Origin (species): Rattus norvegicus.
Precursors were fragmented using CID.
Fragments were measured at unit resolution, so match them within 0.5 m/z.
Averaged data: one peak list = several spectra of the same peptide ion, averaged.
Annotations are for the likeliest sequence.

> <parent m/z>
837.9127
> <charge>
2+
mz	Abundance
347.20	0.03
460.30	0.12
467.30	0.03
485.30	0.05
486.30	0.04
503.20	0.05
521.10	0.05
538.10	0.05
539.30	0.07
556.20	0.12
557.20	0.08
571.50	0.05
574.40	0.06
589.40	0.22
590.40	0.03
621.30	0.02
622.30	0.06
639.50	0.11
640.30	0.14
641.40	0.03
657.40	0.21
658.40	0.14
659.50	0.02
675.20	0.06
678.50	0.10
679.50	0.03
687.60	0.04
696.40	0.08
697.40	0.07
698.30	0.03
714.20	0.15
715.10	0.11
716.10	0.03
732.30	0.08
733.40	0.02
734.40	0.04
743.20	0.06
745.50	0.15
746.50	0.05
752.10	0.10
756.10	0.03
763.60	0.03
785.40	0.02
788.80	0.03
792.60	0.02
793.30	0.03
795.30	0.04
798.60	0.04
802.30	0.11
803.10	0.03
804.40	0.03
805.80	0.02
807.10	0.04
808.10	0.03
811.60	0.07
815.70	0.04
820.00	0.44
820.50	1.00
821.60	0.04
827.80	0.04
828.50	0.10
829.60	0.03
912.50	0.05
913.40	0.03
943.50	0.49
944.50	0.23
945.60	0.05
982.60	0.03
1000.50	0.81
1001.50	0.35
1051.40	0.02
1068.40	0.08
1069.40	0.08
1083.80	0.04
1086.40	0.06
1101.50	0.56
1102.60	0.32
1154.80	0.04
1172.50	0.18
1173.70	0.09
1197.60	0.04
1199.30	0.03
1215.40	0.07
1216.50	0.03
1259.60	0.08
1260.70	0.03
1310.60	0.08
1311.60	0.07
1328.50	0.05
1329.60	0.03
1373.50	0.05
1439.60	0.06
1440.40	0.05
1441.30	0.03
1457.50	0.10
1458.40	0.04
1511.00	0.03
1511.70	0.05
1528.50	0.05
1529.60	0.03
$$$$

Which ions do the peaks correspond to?
1000.50 y10 | 1101.50 y11 | 943.50 y9 | 1001.50 y10 M+1 | 1102.60 y11 M+1 | 944.50 y9 M+1 | 589.40 y5 | 657.40 b7-18 | 1172.50 y12 | 714.20 b8-18 | 745.50 y7 | 556.20 b6-18 | 460.30 y4 | 802.30 y16^2 | 1457.50 b15 | 752.10 y15^2 | 678.50 y14-18^2 | 1173.70 y12 M+1 | 1069.40 b12-17 | 1259.60 y13 | 732.30 b8 | 1310.60 b14-18 | 1068.40 b12-18 | 1215.40 b13 | 1086.40 b12 | 1439.60 b15-18 | 574.40 b6 | 675.20 b7 | 912.50 b10-18 | 746.50 y7 M+1 | 485.30 b5-18 | 1511.70 b16-17 | 1328.50 b14 | 1440.40 b15-18 M+1 | 503.20 b5 | 1197.60 b13-18 | 1458.40 b15 M+1 | 590.40 y5 M+1 | 347.20 y3 | 1329.60 b14 M+1 | 1216.50 b13 M+1 | 1260.70 y13 M+1 | 982.60 y10-18 | 733.40 b8 M+1

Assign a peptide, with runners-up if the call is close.
ATENSATGPTGVELEAK - 0.99

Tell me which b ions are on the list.
b5, b6, b7, b8, b12, b13, b14 and b15.